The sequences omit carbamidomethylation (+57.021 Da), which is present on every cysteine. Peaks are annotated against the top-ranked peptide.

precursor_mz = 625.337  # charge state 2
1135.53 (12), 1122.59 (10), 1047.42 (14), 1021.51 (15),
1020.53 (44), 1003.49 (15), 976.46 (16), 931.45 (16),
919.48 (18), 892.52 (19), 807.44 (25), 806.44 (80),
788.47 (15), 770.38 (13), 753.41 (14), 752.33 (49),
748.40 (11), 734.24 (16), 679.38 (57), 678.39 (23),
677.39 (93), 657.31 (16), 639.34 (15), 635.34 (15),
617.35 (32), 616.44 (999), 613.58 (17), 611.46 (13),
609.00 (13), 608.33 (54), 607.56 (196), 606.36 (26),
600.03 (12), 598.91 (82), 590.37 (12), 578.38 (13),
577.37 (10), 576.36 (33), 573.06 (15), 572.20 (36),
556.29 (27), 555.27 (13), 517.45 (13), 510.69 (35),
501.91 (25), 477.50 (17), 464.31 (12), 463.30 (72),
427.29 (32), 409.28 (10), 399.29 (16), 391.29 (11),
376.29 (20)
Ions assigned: 463.30 is y_4; 576.36 is y_5; 677.39 is y_6; 806.44 is y_7; 1020.53 is y_9; 501.91 is y_9-H2O 2+; 427.29 is b_4-NH3; 556.29 is b_5-NH3; 616.44 is parent-H2O 2+; 464.31 is y_4 isotope; 577.37 is y_5 isotope; 678.39 is y_6 isotope; 807.44 is y_7 isotope; 1021.51 is y_9 isotope
ID: QTTLETLSTQK
Conf.: 99%
Modified residues: none
Intensity explained: 60%
Cleavages seen: 5 of 10
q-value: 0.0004
Observed mass: 1248.659 Da
Order not shown by the fragments: Q1-T2, T3-L4, S8-K11

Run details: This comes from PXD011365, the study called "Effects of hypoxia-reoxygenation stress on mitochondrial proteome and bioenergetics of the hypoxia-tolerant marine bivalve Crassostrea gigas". Organism of origin: Magallana gigas. Sample details: material: gill mitochondria; extract: phosphoprotein-enriched mitochondrial proteins. Proteolysis was carried out with trypsin. MS2 resolution: low (0.5 m/z tolerance).